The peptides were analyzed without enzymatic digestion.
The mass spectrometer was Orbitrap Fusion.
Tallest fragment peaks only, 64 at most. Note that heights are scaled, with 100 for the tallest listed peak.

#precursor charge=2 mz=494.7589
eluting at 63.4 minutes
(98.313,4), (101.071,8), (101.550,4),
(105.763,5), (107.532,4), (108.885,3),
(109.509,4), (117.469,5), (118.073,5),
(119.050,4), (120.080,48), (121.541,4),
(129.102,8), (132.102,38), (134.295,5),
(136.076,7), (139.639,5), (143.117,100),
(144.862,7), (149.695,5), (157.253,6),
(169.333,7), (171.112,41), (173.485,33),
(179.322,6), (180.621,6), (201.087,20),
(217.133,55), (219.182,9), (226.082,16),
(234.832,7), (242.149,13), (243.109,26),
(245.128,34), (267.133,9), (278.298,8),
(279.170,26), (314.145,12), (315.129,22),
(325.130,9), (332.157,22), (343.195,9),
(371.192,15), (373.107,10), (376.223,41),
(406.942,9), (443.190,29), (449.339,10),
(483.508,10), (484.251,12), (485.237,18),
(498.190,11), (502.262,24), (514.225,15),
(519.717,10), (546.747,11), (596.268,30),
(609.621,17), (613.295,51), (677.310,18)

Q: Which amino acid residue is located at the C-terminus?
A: Leucine or isoleucine, i.e. L/I.

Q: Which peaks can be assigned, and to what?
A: {"132.10": "y1 +L", "279.17": "y2 +F", "376.22": "y3 +P", "171.11": "b2 +AV", "242.15": "b3 +A", "371.19": "b4 +E", "485.24": "b5 +N", "613.30": "b6 +Q", "596.27": "b6-NH3", "143.12": "a2", "343.20": "a4", "201.09": "int. AE", "217.13": "int. PF-CO", "243.11": "int. NQ", "245.13": "int. PF", "315.13": "int. AEN", "443.19": "int. AENQ", "101.07": "imm(Q)", "120.08": "imm(F)"}

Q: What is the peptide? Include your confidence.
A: AVAENQPFL
Confidence in the match: confident, 99%